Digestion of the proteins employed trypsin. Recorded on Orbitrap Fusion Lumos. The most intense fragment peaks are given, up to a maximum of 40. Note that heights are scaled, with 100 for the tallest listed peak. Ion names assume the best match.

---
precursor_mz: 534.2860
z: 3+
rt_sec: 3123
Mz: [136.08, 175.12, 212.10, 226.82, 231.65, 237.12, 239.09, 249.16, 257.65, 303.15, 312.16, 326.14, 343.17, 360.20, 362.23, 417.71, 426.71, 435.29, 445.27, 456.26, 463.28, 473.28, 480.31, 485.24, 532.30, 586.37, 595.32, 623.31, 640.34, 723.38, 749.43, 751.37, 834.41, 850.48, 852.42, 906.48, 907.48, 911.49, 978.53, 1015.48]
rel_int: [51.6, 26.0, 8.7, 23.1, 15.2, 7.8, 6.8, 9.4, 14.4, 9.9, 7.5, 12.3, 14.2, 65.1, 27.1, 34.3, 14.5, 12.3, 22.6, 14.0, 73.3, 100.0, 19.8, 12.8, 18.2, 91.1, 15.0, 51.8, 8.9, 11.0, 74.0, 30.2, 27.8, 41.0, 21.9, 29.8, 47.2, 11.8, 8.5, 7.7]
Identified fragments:
175.12,y1
360.20,y3
473.28,y4
586.37,y5
749.43,y6
850.48,y7
978.53,y8
362.23,b1
463.28,b2
623.31,b3
751.37,b4
852.42,b5
1015.48,b6
343.17,y3-NH3
456.26,y4-NH3
445.27,b2-H2O
834.41,b5-H2O
435.29,a2
595.32,a3
723.38,a4
136.08,Y immonium
Proposed peptides: {"[+304.2071]-GTC[+57.0215]QTYILGQR": "firm"}
Molecular formula: C62[13C]7H114N18[15N]2O21S
Monoisotopic mass: 1599.8364 Da
Precursor error: -0.1 ppm
Backbone bonds with an ion: 9 of 10
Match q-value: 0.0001
Observed mass: 1599.836 Da